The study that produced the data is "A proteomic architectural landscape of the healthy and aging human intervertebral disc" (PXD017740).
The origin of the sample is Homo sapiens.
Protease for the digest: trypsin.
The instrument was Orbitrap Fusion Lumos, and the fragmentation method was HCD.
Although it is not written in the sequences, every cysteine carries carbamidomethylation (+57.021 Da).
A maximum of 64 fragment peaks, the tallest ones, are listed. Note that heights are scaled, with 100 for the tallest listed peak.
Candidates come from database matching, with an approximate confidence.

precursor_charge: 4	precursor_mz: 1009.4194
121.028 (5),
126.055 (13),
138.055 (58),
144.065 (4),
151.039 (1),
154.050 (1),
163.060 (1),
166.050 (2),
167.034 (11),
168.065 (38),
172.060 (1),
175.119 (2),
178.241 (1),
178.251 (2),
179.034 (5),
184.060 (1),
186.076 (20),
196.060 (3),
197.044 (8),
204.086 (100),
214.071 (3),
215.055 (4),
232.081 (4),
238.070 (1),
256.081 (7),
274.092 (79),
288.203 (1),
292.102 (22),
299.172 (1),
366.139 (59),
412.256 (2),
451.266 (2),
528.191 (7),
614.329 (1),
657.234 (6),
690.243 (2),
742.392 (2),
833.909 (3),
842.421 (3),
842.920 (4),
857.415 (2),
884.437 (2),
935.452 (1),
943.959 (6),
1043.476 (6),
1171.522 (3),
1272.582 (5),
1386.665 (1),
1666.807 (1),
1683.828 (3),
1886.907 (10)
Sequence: LANLTQGEDQYYLR plus an N-glycan near 2351 Da; its composition is open
Confidence in the match: 0.90
Annotated peaks:
121.028 (5) "n/a",
126.055 (13) "n/a",
138.055 (58) "HexNAc fragment",
144.065 (4) "HexNAc fragment",
151.039 (1) "n/a",
154.050 (1) "n/a",
163.060 (1) "n/a",
166.050 (2) "n/a",
167.034 (11) "n/a",
168.065 (38) "HexNAc-2H2O",
172.060 (1) "n/a",
175.119 (2) "y1",
178.241 (1) "n/a",
178.251 (2) "n/a",
179.034 (5) "n/a",
184.060 (1) "n/a",
186.076 (20) "HexNAc-H2O",
196.060 (3) "n/a",
197.044 (8) "n/a",
204.086 (100) "HexNAc",
214.071 (3) "n/a",
215.055 (4) "n/a",
232.081 (4) "n/a",
238.070 (1) "n/a",
256.081 (7) "n/a",
274.092 (79) "n/a",
288.203 (1) "y2",
292.102 (22) "n/a",
299.172 (1) "b3",
366.139 (59) "HexHexNAc",
412.256 (2) "b4",
451.266 (2) "y3",
528.191 (7) "Hex2HexNAc",
614.329 (1) "y4",
657.234 (6) "n/a",
690.243 (2) "n/a",
742.392 (2) "y5",
833.909 (3) "n/a",
842.421 (3) "Y0++",
842.920 (4) "Y0++ iso1",
857.415 (2) "y6",
884.437 (2) "n/a",
935.452 (1) "n/a",
943.959 (6) "Y1++",
1043.476 (6) "y8",
1171.522 (3) "n/a",
1272.582 (5) "y10",
1386.665 (1) "n/a",
1666.807 (1) "n/a",
1683.828 (3) "Y0",
1886.907 (10) "Y1"